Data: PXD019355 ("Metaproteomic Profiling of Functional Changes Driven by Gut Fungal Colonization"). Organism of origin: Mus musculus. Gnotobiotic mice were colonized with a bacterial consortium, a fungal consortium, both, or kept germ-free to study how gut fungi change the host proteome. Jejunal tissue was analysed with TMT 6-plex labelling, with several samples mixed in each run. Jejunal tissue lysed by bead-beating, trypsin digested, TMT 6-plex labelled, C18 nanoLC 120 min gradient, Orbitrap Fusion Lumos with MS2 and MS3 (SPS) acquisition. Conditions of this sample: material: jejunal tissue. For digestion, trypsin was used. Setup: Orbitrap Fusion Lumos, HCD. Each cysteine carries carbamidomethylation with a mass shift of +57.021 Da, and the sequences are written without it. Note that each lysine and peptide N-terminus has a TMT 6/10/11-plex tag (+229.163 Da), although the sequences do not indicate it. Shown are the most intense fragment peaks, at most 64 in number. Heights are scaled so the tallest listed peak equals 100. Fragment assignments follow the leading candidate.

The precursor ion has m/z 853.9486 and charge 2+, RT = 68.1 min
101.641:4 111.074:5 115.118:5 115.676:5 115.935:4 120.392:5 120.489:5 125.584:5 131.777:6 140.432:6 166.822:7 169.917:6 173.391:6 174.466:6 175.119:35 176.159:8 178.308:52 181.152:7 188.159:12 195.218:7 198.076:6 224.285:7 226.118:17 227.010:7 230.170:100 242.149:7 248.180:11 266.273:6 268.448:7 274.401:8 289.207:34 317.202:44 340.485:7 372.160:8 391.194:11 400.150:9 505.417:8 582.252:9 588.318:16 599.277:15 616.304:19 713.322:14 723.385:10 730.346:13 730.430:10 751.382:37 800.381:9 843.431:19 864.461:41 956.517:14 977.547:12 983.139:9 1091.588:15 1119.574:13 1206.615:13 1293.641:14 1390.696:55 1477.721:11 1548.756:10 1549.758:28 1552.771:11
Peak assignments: [(175.12, "y1"), (226.12, "internal PQ"), (230.17, "intact tag"), (289.21, "a1"), (317.20, "b1"), (391.19, "y3"), (588.32, "b4"), (599.28, "y5-NH3"), (616.30, "y5"), (713.32, "y6-NH3"), (723.39, "a5"), (730.35, "y6"), (751.38, "b5"), (843.43, "y7"), (864.46, "b6"), (956.52, "y8"), (977.55, "b7"), (1091.59, "b8"), (1119.57, "y9"), (1206.62, "y10"), (1293.64, "y11"), (1390.70, "y12")]
Match: SPSSYLLNPQSER
Confidence: 99%
Modified residues: only the fixed ones; Formula: C71[13C]4H120N19[15N]O25; Theoretical neutral mass: 1705.8838 Da; Mass error: -0.7 ppm; Backbone bonds with an ion: 10 of 12; Protein: Neutral ceramidase (Asah2, Q9JHE3); Organism: Mus musculus; Residues whose order the peaks leave open: P9-Q10, S11-E12